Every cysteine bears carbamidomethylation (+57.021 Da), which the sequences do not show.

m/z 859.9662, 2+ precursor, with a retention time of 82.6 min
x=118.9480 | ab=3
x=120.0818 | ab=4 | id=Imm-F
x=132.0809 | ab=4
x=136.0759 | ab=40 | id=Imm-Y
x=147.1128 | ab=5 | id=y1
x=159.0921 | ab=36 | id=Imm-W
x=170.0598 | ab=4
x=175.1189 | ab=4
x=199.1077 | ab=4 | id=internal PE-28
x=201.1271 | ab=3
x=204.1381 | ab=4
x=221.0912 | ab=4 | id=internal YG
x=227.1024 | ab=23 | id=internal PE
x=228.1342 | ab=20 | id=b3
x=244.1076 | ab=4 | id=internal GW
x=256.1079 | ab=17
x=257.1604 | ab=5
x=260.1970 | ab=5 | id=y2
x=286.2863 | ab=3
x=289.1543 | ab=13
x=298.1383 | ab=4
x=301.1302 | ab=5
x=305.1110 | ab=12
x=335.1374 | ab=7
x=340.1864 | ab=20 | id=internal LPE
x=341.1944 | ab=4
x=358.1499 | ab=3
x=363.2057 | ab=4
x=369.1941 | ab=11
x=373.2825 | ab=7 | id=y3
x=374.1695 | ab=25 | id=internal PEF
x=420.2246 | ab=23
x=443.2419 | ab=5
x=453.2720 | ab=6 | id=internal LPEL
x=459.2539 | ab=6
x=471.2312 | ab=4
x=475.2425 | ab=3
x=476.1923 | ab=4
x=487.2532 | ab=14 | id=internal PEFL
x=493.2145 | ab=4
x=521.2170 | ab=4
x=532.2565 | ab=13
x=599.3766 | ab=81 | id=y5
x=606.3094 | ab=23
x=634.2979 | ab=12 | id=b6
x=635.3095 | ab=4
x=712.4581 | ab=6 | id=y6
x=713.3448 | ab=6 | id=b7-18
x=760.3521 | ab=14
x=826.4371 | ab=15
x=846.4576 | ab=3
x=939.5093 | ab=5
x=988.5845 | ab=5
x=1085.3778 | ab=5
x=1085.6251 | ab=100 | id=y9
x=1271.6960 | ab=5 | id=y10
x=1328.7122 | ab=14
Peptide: GGIYGWPEFLPELLK, high, 99%
Mods: none | Molecular formula: C85H123N17O21 | Calculated mass: 1717.9079 Da | Explained intensity: 62% | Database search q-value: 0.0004 | Taxon: Sordaria macrospora

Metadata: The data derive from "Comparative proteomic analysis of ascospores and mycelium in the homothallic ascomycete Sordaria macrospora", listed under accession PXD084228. Species: Sordaria macrospora. Sample details: genotype: wild type; medium: SWG medium. Peptides were generated by digestion with trypsin. The mass spectrometer used was Q Exactive HF, with HCD as the fragmentation method.